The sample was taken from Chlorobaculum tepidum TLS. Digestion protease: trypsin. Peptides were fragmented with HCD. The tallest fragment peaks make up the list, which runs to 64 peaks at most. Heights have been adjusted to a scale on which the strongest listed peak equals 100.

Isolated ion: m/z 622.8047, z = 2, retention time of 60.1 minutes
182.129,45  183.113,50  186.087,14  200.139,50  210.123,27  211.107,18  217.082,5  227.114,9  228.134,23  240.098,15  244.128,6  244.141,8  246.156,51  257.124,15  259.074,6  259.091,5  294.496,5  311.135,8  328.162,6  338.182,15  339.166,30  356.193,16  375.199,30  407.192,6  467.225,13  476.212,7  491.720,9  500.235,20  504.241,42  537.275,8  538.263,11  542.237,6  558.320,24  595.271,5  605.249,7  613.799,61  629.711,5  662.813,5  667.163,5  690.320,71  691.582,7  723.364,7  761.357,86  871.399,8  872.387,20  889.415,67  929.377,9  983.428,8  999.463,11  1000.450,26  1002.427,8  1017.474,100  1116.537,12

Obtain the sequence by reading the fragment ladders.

The precursor's neutral mass is 1243.595 Da, given m/z 622.8047 and charge 2+.

We read the y series from the C-terminus, starting from water plus a proton (19.018):
y2 246.156: +227.138 = a gap (could be A + R, or L/I + N, or Q + V, in either order)
y3 375.199: +129.043 = E
y4 504.241: +129.042 = E
y5 690.320: +186.079 = W
y6 761.357: +71.037 = A
y7 889.415: +128.058 = Q
y8 1017.474: +128.059 = Q
y9 1116.537: +99.063 = V
Last y -> MH+ (whole peptide): 128.07 = Q

We read the b series from the N-terminus, starting from a proton (1.007):
b2 228.134: +227.127 = a gap (could be A + R, or L/I + N, or Q + V, in either order)
b3 356.193: +128.059 = Q

The steps fix QVQQAWEE<227.138>, where a mass stands for residues that they leave open.

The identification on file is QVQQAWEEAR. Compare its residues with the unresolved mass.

227.138 Da is AR, whose residues add up to 227.138.
The whole peptide comes to 1243.595 Da, against 1243.595 measured.

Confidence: secure
Marked peaks: 1017.474 = y8 | 761.357 = y6 | 690.320 = y5 | 889.415 = y7 | 613.799 = p-H2O^2+ | 246.156 = y2 | 200.139 = a2 | 504.241 = y4 | 375.199 = y3 | 339.166 = b3-NH3 | 210.123 = b2-H2O | 1000.450 = y8-NH3 | 228.134 = b2 | 872.387 = y7-NH3 | 500.235 = y8-H2O^2+ | 211.107 = b2-NH3 | 356.193 = b3 | 338.182 = b3-H2O | 257.124 = int. QQ | 467.225 = b4-NH3 | 1116.537 = y9 | 538.263 = b5-NH3 | 871.399 = y7-H2O | 537.275 = b5-H2O | 723.364 = b6-H2O | 328.162 = int. QQA | 259.091 = int. EE